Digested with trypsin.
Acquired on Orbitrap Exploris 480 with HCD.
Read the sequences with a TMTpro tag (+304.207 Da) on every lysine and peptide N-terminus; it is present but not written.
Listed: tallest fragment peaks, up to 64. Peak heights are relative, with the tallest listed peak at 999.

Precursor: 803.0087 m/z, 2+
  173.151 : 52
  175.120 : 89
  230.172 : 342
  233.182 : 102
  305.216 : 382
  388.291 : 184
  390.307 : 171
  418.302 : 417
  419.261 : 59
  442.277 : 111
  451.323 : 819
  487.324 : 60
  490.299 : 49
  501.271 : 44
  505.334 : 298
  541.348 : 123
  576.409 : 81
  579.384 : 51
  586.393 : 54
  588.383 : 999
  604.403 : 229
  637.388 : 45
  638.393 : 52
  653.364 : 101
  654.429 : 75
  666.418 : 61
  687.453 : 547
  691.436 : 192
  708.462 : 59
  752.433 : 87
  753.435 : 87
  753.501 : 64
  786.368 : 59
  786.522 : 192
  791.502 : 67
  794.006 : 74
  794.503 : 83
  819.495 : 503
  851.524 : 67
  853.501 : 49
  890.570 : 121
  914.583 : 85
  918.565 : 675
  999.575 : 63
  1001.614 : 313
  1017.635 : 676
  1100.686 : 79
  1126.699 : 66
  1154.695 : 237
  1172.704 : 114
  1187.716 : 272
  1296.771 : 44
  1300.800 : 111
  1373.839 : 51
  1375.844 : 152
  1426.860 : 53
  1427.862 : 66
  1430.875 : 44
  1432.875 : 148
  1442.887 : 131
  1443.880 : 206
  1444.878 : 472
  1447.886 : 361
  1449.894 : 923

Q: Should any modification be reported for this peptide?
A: No modifications to list.

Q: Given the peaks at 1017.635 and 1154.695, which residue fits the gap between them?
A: The separation is 137.060, consistent with histidine (H) at residue mass 137.059.

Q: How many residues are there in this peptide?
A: Residues: 9.

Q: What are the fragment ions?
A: {"305.216": "tag ion", "390.307": "a(1)", "418.302": "b(1)", "451.323": "y(1)", "487.324": "b(2)-H2O", "505.334": "b(2)", "576.409": "a(3)", "586.393": "b(3)-H2O", "588.383": "y(2)", "604.403": "b(3)", "687.453": "y(3)", "691.436": "b(4)", "786.522": "y(4)", "791.502": "a(5)", "794.006": "precursor-H2O(2+)", "794.503": "precursor-NH3(2+)", "819.495": "b(5)", "890.570": "a(6)", "914.583": "y(5)", "918.565": "b(6)", "1001.614": "y(6)", "1017.635": "b(7)", "1100.686": "y(7)", "1126.699": "a(8)", "1154.695": "b(8)", "1187.716": "y(8)"}

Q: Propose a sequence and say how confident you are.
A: LSVSQVVHK
Estimated confidence: 99%
Runners-up: -

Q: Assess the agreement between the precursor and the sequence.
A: theoretical_mz=803.0026; error=+7.6 ppm.